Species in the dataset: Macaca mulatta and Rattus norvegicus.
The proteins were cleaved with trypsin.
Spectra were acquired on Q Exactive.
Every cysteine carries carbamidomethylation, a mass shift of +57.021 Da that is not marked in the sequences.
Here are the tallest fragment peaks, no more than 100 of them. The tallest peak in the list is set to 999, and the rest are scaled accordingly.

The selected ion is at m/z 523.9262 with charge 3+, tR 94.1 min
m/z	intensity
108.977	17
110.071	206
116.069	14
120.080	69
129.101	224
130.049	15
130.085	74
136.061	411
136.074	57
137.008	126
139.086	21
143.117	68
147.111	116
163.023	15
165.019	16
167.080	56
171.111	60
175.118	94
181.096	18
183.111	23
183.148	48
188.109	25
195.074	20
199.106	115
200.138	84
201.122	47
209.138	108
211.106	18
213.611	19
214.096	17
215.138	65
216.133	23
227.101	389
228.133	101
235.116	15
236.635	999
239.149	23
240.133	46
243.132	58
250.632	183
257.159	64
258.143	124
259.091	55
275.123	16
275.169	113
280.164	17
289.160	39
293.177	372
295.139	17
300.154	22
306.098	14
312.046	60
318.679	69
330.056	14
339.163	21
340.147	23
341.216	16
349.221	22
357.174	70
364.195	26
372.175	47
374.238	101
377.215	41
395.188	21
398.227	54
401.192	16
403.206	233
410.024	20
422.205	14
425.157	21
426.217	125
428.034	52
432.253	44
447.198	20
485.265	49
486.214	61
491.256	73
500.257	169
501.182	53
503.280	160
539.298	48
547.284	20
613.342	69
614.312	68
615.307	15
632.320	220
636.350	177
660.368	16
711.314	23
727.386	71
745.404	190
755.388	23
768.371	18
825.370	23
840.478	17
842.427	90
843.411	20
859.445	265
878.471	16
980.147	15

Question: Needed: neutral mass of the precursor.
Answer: 1568.757 Da, which is the difference m/z − 1.00728 multiplied by 3.

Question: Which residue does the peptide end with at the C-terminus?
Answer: K, lysine.

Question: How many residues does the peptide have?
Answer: The peptide is 13 residues long.

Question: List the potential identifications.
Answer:
* HVPS[Phospho]PLNLEEVQK | 99%

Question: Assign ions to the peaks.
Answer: 859.445 (y7+), 403.206 (b4-H3PO4+), 129.101 (y1-H2O+), 632.320 (y5+), 110.071 (Imm-H), 745.404 (y6+), 250.632 (b5-H3PO4++), 500.257 (b5-H3PO4+), 503.280 (y4+), 258.143 (y2-NH3+), 147.111 (y1+), 275.169 (y2+), 209.138 (a2+), 374.238 (y3+), 842.427 (y7-NH3+), 130.085 (y1-NH3+), 727.386 (b7-H3PO4+), 357.174 (int. NLE), 613.342 (b6-H3PO4+), 614.312 (y5-H2O+), 257.159 (y2-H2O+), 486.214 (int. NLEE), 501.182 (b4+), 485.265 (y4-H2O+), 372.175 (int. LEE), 364.195 (b7-H3PO4++), 711.314 (b6+), 339.163 (int. NLE-H2O), 341.216 (int. LNL)